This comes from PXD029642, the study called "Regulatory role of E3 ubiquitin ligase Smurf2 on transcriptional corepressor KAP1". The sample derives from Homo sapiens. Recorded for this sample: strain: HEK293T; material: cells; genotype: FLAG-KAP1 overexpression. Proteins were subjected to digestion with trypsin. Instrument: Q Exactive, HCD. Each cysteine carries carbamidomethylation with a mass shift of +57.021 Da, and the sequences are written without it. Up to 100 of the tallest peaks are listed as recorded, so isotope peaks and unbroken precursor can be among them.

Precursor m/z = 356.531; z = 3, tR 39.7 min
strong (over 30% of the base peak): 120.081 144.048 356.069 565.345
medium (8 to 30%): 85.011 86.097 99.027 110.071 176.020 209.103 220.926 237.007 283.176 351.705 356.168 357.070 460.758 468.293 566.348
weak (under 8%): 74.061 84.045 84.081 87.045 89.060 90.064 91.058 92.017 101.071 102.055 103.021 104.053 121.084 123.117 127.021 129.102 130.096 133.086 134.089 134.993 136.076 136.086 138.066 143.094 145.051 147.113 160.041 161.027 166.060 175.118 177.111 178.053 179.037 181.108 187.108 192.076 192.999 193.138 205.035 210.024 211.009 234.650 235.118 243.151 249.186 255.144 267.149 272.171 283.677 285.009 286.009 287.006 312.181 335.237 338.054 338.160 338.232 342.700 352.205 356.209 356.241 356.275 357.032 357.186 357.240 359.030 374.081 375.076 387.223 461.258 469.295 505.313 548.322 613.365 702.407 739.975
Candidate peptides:
  FFAHPPVPR: 99%
Formula: C53H74N14O10
Bonds covered: 7 of 8
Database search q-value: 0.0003
From protein: Zinc finger protein 747 (ZNF747, Q9BV97)
Protein positions: 168-176
Neutral mass: 1066.571 Da
Residues whose order the peaks leave open: P6-V7
Marked peaks:
| m/z | ion |
|---|---|
| 120.081 | imm(F) |
| 565.345 | y5 |
| 110.071 | imm(H) |
| 283.176 | y5++ |
| 209.103 | int. AH |
| 468.293 | y4 |
| 566.348 | y5 13C |
| 460.758 | y8++ |
| 351.705 | y6++ |
| 267.149 | a2 |
| 121.084 | imm(F) 13C |
| 469.295 | y4 13C |
| 272.171 | y2 |
| 181.108 | int. AH-CO |
| 461.258 | y8++ 13C |
| 283.677 | y5++ 13C |
| 352.205 | y6++ 13C |
| 387.223 | y7++ |
| 175.118 | y1 |
| 548.322 | y5-NH3 |
| 235.118 | int. HP |
| 234.650 | y4++ |
| 255.144 | y2-NH3 |
| 702.407 | y6 |